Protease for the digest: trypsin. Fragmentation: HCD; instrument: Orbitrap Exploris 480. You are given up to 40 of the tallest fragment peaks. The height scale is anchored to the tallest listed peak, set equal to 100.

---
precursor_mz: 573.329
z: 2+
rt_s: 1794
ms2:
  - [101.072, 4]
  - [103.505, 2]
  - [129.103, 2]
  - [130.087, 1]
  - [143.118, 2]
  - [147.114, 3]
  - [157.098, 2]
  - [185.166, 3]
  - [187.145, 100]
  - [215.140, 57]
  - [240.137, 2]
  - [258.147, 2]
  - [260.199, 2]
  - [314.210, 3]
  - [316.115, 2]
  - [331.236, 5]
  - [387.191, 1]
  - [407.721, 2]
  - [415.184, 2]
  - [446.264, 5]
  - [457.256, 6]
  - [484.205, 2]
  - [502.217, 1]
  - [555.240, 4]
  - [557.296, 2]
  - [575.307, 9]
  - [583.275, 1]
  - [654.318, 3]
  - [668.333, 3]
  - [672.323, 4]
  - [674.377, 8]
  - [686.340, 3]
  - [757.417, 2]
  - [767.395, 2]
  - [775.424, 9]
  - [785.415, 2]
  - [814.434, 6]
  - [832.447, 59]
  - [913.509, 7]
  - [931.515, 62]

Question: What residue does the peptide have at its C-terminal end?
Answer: Lysine [K].

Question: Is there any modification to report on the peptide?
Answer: No modification to report.

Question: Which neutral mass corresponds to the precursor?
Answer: Evaluating 2 × (m/z − 1.00728) gives 1144.643 Da.

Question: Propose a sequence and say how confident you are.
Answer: TLVGTVEDAIK
Confidence in the match: very high

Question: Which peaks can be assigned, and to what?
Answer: 147.114 y1, 260.199 y2, 331.236 y3, 446.264 y4, 575.307 y5, 674.377 y6, 775.424 y7, 832.447 y8, 931.515 y9, 215.140 b2, 314.210 b3, 129.103 y1-H2O, 130.087 y1-NH3, 557.296 y5-H2O, 757.417 y7-H2O, 814.434 y8-H2O, 407.721 y8-H2O++, 913.509 y9-H2O, 457.256 y9-H2O++, 187.145 a2, 157.098 int(VG), 240.137 int(VGT-H2O), 258.147 int(VGT), 316.115 int(EDA), 387.191 int(GTVE), 415.184 int(VEDA)

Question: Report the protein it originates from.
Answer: 2-amino-3,7-dideoxy-D-threo-hept-6-ulosonate synthase (C3Y92_17720, A0A4P6HNZ3, Solidesulfovibrio carbinolicus), residues 93 to 103.